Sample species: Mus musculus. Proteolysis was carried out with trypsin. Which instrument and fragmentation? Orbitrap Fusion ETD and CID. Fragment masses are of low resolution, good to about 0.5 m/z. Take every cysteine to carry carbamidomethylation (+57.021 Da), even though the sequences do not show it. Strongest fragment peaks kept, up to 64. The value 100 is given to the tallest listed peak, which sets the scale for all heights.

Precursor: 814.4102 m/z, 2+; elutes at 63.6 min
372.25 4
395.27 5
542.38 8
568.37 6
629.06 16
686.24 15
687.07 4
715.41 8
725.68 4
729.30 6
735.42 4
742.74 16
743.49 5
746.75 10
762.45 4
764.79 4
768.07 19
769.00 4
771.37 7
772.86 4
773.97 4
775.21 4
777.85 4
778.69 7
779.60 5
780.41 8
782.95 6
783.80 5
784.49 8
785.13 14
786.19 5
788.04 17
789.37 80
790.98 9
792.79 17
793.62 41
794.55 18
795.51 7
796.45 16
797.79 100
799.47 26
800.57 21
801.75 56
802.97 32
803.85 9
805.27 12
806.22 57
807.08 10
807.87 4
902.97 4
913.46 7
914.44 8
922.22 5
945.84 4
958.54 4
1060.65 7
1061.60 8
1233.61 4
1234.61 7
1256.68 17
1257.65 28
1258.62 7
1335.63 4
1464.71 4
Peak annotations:
ion	m/z
parent-NH3^2+	806.22
y(6)	799.47
y(10)	1256.68
y(10)^2+	629.06
y(12)^2+	742.74
y(11)^2+	686.24
parent-H2O^2+	805.27
b(6)	715.41
y(4)	542.38
y(7)	913.46
y(8)	1060.65
b(5)	568.37
y(3)	395.27
b(3)	372.25
b(10)	1233.61
b(8)	958.54
b(12)-NH3	1464.71
Proposed peptide: [Carbamyl]-TLNPVFNEQFTFK - 90%
Modifications: carbamylation on the N-terminus
Calculated mass: 1626.8042 Da
Bond coverage: 9 of 12
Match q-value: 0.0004
Order taken from the database: P4-V5, T11-K13